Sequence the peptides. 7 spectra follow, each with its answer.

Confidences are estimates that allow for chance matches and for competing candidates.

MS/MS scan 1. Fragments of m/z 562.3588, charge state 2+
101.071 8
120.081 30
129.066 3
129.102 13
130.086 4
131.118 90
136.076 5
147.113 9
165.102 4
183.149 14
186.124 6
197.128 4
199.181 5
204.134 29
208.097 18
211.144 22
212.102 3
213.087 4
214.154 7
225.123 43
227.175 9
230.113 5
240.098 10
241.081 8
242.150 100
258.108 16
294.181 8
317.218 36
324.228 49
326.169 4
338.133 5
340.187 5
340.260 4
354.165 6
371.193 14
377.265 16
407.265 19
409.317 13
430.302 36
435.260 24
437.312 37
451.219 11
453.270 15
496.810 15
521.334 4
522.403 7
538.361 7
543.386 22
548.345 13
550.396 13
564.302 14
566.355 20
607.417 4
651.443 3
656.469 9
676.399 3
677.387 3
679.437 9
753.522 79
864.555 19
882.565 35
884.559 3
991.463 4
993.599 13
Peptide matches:
* LQEPLLLLGK - 99%
Elemental formula: C53H94N12O14
Precursor error: +1.6 ppm
Bond coverage: 8 of 9
Species: Drosophila melanogaster
Measured neutral mass: 1122.703 Da
Residues the ladder does not order: L1-Q2
Peak labels:
101.071 8 immonium Q
120.081 30 ?
129.066 3 ?
129.102 13 y1-H2O
130.086 4 y1-NH3
131.118 90 ?
136.076 5 ?
147.113 9 y1
165.102 4 ?
183.149 14 internal PL-CO
186.124 6 y2-H2O
197.128 4 ?
199.181 5 internal LL-CO
204.134 29 y2
208.097 18 ?
211.144 22 internal PL
212.102 3 ?
213.087 4 ?
214.154 7 a2
225.123 43 b2-NH3
227.175 9 internal LL
230.113 5 internal QE-CO
240.098 10 internal QE-H2O
241.081 8 ?
242.150 100 b2
258.108 16 internal QE
294.181 8 ?
317.218 36 y3
324.228 49 internal PLL
326.169 4 ?
338.133 5 ?
340.187 5 internal EPL
340.260 4 internal LLL
354.165 6 b3-NH3
371.193 14 b3
377.265 16 y7^2
407.265 19 ?
409.317 13 ?
430.302 36 y4
435.260 24 ?
437.312 37 internal PLLL
451.219 11 b4-NH3
453.270 15 internal EPLL
496.810 15 y9-H2O^2
521.334 4 ?
522.403 7 ?
538.361 7 ?
543.386 22 y5
548.345 13 ?
550.396 13 internal PLLLL
564.302 14 b5-NH3
566.355 20 ?
607.417 4 internal PLLLLG
651.443 3 ?
656.469 9 y6
676.399 3 b6-H2O
677.387 3 b6-NH3
679.437 9 ?
753.522 79 y7
864.555 19 y8-H2O
882.565 35 y8
884.559 3 ?
991.463 4 ?
993.599 13 y9-NH3

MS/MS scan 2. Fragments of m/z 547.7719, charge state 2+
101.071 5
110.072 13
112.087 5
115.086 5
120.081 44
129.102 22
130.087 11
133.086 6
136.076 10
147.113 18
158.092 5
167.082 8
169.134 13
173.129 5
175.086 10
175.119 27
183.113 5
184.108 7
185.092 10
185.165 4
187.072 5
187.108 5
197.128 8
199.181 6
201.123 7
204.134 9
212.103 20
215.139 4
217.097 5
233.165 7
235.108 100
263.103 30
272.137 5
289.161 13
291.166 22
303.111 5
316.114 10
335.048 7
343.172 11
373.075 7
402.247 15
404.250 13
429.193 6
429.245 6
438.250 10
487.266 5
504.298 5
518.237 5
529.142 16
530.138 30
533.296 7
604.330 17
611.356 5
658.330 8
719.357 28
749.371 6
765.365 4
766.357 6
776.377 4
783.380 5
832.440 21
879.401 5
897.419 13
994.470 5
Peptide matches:
* DFLDAELSGK - 99%
Elemental formula: C48H75N11O18
Precursor error: +0.1 ppm
Bond coverage: 8 of 9
Species: Drosophila melanogaster
Measured neutral mass: 1093.529 Da
Residues the ladder does not order: D1-F2
Peak labels:
101.071 5 ?
110.072 13 ?
112.087 5 ?
115.086 5 ?
120.081 44 immonium F
129.102 22 y1-H2O
130.087 11 y1-NH3
133.086 6 ?
136.076 10 ?
147.113 18 y1
158.092 5 ?
167.082 8 ?
169.134 13 ?
173.129 5 internal LS-CO
175.086 10 ?
175.119 27 ?
183.113 5 internal LS-H2O
184.108 7 ?
185.092 10 ?
185.165 4 ?
187.072 5 internal DA
187.108 5 y2-NH3
197.128 8 ?
199.181 6 ?
201.123 7 internal LS
204.134 9 y2
212.103 20 ?
215.139 4 ?
217.097 5 ?
233.165 7 ?
235.108 100 a2
263.103 30 b2
272.137 5 ?
289.161 13 ?
291.166 22 y3
303.111 5 ?
316.114 10 internal DAE
335.048 7 ?
343.172 11 ?
373.075 7 ?
402.247 15 ?
404.250 13 y4
429.193 6 ?
429.245 6 ?
438.250 10 ?
487.266 5 ?
504.298 5 ?
518.237 5 ?
529.142 16 ?
530.138 30 ?
533.296 7 y5
604.330 17 y6
611.356 5 ?
658.330 8 ?
719.357 28 y7
749.371 6 ?
765.365 4 ?
766.357 6 ?
776.377 4 ?
783.380 5 ?
832.440 21 y8
879.401 5 ?
897.419 13 ?
994.470 5 ?

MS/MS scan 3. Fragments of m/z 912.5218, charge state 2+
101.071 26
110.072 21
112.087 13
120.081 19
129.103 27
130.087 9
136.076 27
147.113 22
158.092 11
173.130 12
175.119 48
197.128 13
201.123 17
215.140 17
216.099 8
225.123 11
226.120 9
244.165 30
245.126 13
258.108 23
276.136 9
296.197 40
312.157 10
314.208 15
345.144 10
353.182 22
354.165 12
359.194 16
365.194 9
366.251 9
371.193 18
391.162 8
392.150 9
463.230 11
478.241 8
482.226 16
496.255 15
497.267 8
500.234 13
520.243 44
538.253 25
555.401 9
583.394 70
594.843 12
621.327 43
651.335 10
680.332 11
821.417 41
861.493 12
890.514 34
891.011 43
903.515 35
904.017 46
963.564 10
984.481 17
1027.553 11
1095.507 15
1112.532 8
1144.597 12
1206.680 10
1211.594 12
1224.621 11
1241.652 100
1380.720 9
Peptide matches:
* VTLIRPPGEATAIATASR - 90%
Elemental formula: C79H138N24O25
Precursor error: +1.4 ppm
Bond coverage: 7 of 17
Species: Drosophila melanogaster
Measured neutral mass: 1823.029 Da
Residues the ladder does not order: V1-T2, I4-R5, P7-E9, A10-A12, I13-S17
Peak labels:
101.071 26 ?
110.072 21 ?
112.087 13 immonium R-NH3
120.081 19 ?
129.103 27 ?
130.087 9 ?
136.076 27 ?
147.113 22 ?
158.092 11 y1-NH3
173.130 12 a2
175.119 48 y1
197.128 13 internal TL-H2O
201.123 17 b2
215.140 17 internal TL
216.099 8 ?
225.123 11 ?
226.120 9 ?
244.165 30 ?
245.126 13 y2-NH3
258.108 23 internal GEA
276.136 9 ?
296.197 40 b3-H2O
312.157 10 ?
314.208 15 b3
345.144 10 ?
353.182 22 ?
354.165 12 ?
359.194 16 ?
365.194 9 ?
366.251 9 ?
371.193 18 ?
391.162 8 ?
392.150 9 ?
463.230 11 ?
478.241 8 ?
482.226 16 ?
496.255 15 ?
497.267 8 ?
500.234 13 ?
520.243 44 ?
538.253 25 ?
555.401 9 a5
583.394 70 b5
594.843 12 b12-H2O^2
621.327 43 y13^2
651.335 10 ?
680.332 11 ?
821.417 41 ?
861.493 12 ?
890.514 34 ?
891.011 43 ?
903.515 35 precursor-H2O^2
904.017 46 precursor-NH3^2
963.564 10 b9
984.481 17 ?
1027.553 11 ?
1095.507 15 ?
1112.532 8 ?
1144.597 12 y12
1206.680 10 b12
1211.594 12 ?
1224.621 11 y13-NH3
1241.652 100 y13
1380.720 9 y14-NH3

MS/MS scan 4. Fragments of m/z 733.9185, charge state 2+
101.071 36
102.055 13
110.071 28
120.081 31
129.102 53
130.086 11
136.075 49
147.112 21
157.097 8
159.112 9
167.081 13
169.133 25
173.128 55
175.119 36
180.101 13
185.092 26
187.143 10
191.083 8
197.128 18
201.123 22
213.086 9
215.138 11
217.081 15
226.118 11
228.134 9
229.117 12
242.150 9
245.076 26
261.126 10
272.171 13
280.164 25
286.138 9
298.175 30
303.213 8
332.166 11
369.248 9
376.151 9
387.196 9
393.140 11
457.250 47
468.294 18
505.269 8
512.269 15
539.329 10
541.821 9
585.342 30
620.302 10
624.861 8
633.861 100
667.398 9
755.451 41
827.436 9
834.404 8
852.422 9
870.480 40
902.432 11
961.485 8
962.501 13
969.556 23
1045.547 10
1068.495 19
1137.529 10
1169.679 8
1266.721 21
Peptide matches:
* SIPSLVDGLKPGQR - 99%
Elemental formula: C64H111N19O20
Precursor error: -1.9 ppm
Bond coverage: 9 of 13
Species: Drosophila melanogaster
Measured neutral mass: 1465.822 Da
Residues the ladder does not order: S1-I2, G8-L9, P11-Q13
Peak labels:
101.071 36 immonium Q
102.055 13 ?
110.071 28 ?
120.081 31 ?
129.102 53 ?
130.086 11 ?
136.075 49 ?
147.112 21 ?
157.097 8 internal PS-CO
159.112 9 ?
167.081 13 internal PS-H2O
169.133 25 ?
173.128 55 a2
175.119 36 y1
180.101 13 ?
185.092 26 internal PS
187.143 10 ?
191.083 8 ?
197.128 18 ?
201.123 22 b2
213.086 9 ?
215.138 11 ?
217.081 15 ?
226.118 11 ?
228.134 9 ?
229.117 12 ?
242.150 9 ?
245.076 26 ?
261.126 10 ?
272.171 13 ?
280.164 25 b3-H2O
286.138 9 internal DGL
298.175 30 b3
303.213 8 ?
332.166 11 ?
369.248 9 ?
376.151 9 ?
387.196 9 ?
393.140 11 ?
457.250 47 y4
468.294 18 ?
505.269 8 ?
512.269 15 internal PSLVD
539.329 10 ?
541.821 9 y10^2
585.342 30 y5
620.302 10 ?
624.861 8 y12-H2O^2
633.861 100 y12^2
667.398 9 ?
755.451 41 y7
827.436 9 ?
834.404 8 ?
852.422 9 ?
870.480 40 y8
902.432 11 ?
961.485 8 ?
962.501 13 ?
969.556 23 y9
1045.547 10 ?
1068.495 19 ?
1137.529 10 ?
1169.679 8 ?
1266.721 21 y12

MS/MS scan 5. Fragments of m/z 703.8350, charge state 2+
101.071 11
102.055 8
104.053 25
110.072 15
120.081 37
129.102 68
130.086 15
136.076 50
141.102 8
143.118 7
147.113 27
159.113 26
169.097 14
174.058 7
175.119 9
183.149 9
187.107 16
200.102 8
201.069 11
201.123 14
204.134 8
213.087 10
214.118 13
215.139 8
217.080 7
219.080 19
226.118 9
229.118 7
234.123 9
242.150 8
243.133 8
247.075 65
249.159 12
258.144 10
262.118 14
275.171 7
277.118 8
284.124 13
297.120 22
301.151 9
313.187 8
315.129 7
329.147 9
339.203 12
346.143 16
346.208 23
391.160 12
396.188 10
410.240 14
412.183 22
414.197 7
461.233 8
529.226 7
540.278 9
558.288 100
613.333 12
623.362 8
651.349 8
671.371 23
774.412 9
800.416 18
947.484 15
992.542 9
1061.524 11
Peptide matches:
* MDVNFEIPDAQK - 99%
Elemental formula: C61H95N15O21S
Precursor error: +0.5 ppm
Bond coverage: 10 of 11
Species: Drosophila melanogaster
Measured neutral mass: 1405.655 Da
Residues the ladder does not order: M1-D2
Peak labels:
101.071 11 immonium Q
102.055 8 immonium E
104.053 25 immonium M
110.072 15 ?
120.081 37 immonium F
129.102 68 y1-H2O
130.086 15 y1-NH3
136.076 50 ?
141.102 8 ?
143.118 7 ?
147.113 27 y1
159.113 26 ?
169.097 14 ?
174.058 7 ?
175.119 9 ?
183.149 9 ?
187.107 16 ?
200.102 8 internal AQ
201.069 11 ?
201.123 14 ?
204.134 8 ?
213.087 10 internal PD
214.118 13 internal VN
215.139 8 internal EI-CO
217.080 7 ?
219.080 19 a2
226.118 9 ?
229.118 7 ?
234.123 9 internal NF-CO
242.150 8 ?
243.133 8 internal EI
247.075 65 b2
249.159 12 ?
258.144 10 y2-NH3
262.118 14 internal NF
275.171 7 y2
277.118 8 internal FE
284.124 13 internal PDA
297.120 22 ?
301.151 9 ?
313.187 8 ?
315.129 7 internal DAQ
329.147 9 internal DVN
339.203 12 ?
346.143 16 b3
346.208 23 y3
391.160 12 internal NFE
396.188 10 ?
410.240 14 ?
412.183 22 internal PDAQ
414.197 7 ?
461.233 8 y4
529.226 7 ?
540.278 9 y5-H2O
558.288 100 y5
613.333 12 ?
623.362 8 ?
651.349 8 ?
671.371 23 y6
774.412 9 ?
800.416 18 y7
947.484 15 y8
992.542 9 ?
1061.524 11 y9

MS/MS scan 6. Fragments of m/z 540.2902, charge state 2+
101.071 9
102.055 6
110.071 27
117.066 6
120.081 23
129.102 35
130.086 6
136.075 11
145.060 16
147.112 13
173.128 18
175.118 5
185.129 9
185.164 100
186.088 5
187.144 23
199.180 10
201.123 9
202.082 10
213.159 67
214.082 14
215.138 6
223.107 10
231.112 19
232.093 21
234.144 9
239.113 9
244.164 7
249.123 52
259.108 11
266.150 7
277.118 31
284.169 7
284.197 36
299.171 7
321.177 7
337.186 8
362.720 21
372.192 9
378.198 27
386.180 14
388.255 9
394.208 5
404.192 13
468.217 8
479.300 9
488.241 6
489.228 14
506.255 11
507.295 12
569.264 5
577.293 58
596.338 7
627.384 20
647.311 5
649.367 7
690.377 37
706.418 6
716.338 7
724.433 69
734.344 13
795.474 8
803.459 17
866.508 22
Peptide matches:
* EFIIAQGSSK - 99%
Elemental formula: C48H78N12O16
Precursor error: -0.0 ppm
Bond coverage: 8 of 9
Species: Drosophila melanogaster
Measured neutral mass: 1078.566 Da
Residues the ladder does not order: E1-F2
Peak labels:
101.071 9 immonium Q
102.055 6 a1
110.071 27 ?
117.066 6 ?
120.081 23 immonium F
129.102 35 y1-H2O
130.086 6 y1-NH3
136.075 11 ?
145.060 16 ?
147.112 13 y1
173.128 18 ?
175.118 5 ?
185.129 9 ?
185.164 100 ?
186.088 5 ?
187.144 23 ?
199.180 10 ?
201.123 9 ?
202.082 10 ?
213.159 67 ?
214.082 14 internal GSS-H2O
215.138 6 ?
223.107 10 ?
231.112 19 ?
232.093 21 internal GSS
234.144 9 y2
239.113 9 ?
244.164 7 ?
249.123 52 a2
259.108 11 b2-H2O
266.150 7 ?
277.118 31 b2
284.169 7 ?
284.197 36 ?
299.171 7 ?
321.177 7 y3
337.186 8 ?
362.720 21 ?
372.192 9 b3-H2O
378.198 27 y4
386.180 14 ?
388.255 9 ?
394.208 5 ?
404.192 13 ?
468.217 8 ?
479.300 9 ?
488.241 6 y5-H2O
489.228 14 y5-NH3
506.255 11 y5
507.295 12 ?
569.264 5 ?
577.293 58 y6
596.338 7 ?
627.384 20 ?
647.311 5 ?
649.367 7 ?
690.377 37 y7
706.418 6 ?
716.338 7 ?
724.433 69 ?
734.344 13 ?
795.474 8 ?
803.459 17 y8
866.508 22 ?

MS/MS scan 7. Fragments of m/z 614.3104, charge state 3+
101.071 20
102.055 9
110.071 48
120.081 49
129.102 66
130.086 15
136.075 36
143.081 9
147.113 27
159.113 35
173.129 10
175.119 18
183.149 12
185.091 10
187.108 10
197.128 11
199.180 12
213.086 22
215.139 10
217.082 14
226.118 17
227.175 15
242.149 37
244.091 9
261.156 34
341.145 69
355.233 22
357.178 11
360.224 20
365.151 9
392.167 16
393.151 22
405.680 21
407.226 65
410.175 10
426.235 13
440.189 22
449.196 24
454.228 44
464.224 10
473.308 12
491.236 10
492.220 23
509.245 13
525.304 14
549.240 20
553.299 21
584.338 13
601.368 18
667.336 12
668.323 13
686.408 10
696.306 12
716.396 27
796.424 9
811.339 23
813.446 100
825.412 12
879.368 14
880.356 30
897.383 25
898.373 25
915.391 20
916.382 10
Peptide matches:
* QSGHVGFDSLPDQLVNK - 99%
Elemental formula: C80H125N23O27
Precursor error: -1.2 ppm
Bond coverage: 10 of 16
Species: Drosophila melanogaster
Measured neutral mass: 1839.909 Da
Residues the ladder does not order: Q1-H4, G6-S9
Peak labels:
101.071 20 a1
102.055 9 ?
110.071 48 immonium H
120.081 49 immonium F
129.102 66 y1-H2O
130.086 15 y1-NH3
136.075 36 ?
143.081 9 ?
147.113 27 y1
159.113 35 ?
173.129 10 ?
175.119 18 ?
183.149 12 ?
185.091 10 internal PD-CO
187.108 10 ?
197.128 11 ?
199.180 12 ?
213.086 22 internal PD
215.139 10 ?
217.082 14 ?
226.118 17 ?
227.175 15 ?
242.149 37 internal QL
244.091 9 internal DQ
261.156 34 y2
341.145 69 internal PDQ
355.233 22 ?
357.178 11 internal DQL
360.224 20 y3
365.151 9 ?
392.167 16 b4-H2O
393.151 22 b4-NH3
405.680 21 b8-H2O^2
407.226 65 y7^2
410.175 10 b4
426.235 13 ?
440.189 22 ?
449.196 24 b9-H2O^2
454.228 44 internal LPDQ
464.224 10 ?
473.308 12 y4
491.236 10 b5-H2O
492.220 23 b5-NH3
509.245 13 b5
525.304 14 ?
549.240 20 b6-NH3
553.299 21 internal PDQLV
584.338 13 y5-NH3
601.368 18 y5
667.336 12 internal PDQLVN
668.323 13 ?
686.408 10 ?
696.306 12 b7-NH3
716.396 27 y6
796.424 9 y7-NH3
811.339 23 b8-NH3
813.446 100 y7
825.412 12 ?
879.368 14 ?
880.356 30 ?
897.383 25 b9-H2O
898.373 25 b9-NH3
915.391 20 b9
916.382 10 ?

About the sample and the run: The sample was prepared from Drosophila melanogaster. Cleaved with trypsin. For these measurements the instrument was Q Exactive and fragmentation was done by HCD.